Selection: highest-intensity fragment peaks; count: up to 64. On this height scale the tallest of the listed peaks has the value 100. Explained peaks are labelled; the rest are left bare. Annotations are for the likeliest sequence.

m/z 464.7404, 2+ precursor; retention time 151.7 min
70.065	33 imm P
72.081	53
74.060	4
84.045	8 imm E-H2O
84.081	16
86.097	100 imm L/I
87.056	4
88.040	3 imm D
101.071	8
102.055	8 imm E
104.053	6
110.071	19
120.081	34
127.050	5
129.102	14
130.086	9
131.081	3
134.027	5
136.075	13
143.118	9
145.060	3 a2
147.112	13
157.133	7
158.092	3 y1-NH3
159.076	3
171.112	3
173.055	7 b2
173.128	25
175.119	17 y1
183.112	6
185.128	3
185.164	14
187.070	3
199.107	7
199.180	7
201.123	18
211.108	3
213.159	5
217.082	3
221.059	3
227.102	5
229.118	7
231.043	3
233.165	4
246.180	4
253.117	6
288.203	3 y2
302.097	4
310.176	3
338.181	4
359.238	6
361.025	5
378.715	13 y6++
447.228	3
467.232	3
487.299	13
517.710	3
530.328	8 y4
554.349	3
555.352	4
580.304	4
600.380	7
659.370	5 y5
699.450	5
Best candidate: GDPEELLR (confident, 99%)
Modified residues: none
Chemical formula: C39H65N11O15
Mass error: +0.1 ppm
Explained intensity: 33%
Cleavages seen: 5 of 7
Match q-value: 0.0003
Observed mass: 927.466 Da

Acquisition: The study covers Callithrix jacchus and Mus musculus. Peptides were produced with trypsin as the protease. Mass spectrometer Q Exactive HF-X, fragmentation HCD.